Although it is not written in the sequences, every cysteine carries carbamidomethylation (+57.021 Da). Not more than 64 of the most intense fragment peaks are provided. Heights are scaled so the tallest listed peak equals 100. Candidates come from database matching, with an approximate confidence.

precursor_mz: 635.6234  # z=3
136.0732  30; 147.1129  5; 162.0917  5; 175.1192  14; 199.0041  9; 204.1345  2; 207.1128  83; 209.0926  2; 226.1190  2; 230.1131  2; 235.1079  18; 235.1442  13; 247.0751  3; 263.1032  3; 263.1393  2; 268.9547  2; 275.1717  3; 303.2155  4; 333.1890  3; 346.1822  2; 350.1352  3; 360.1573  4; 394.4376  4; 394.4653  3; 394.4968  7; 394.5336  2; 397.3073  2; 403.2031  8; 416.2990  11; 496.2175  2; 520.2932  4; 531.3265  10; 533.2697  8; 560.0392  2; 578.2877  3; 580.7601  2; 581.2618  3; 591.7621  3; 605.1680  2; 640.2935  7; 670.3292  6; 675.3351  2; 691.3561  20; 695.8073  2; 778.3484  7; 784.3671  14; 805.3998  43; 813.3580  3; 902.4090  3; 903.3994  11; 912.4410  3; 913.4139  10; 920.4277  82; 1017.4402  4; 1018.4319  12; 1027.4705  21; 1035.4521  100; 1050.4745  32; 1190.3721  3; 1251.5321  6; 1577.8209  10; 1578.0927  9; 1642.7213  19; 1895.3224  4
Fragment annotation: 175.1192 [y1 +R], 333.1890 [y3 +AS], 533.2697 [y5 +AE], 670.3292 [y6 +H], 784.3671 [y7 +N], 913.4139 [y8 +E], 1050.4745 [y9 +H], 640.2935 [y11²⁺ +TQ], 778.3484 [y13²⁺ +FE], 1642.7213 [y14 +S], 903.3994 [y15²⁺ +Y], 263.1393 [b2 +VY], 580.7601 [y10-H2O²⁺], 581.2618 [y10-NH3²⁺], 695.8073 [y12-H2O²⁺], 813.3580 [b14-H2O²⁺], 235.1442 [a2], 496.2175 [internal ETQH]
Proposed peptide: VYSFETQHENHAEASR 99%
Elemental formula: C81H117N25O29 | Monoisotopic mass: 1903.8449 Da | Precursor error: +1.8 ppm | Share of listed intensity explained: 22% | Bond coverage: 11 of 15 | Precursor neutral mass: 1903.848 Da | Stretches of unproven order: F4-E5, T6-Q7, A12-E13, A14-S15

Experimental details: Recorded for this sample: organism: Treponema phagedenis; material: cell pellet. Proteins were proteolysed with trypsin. Measured on Q Exactive.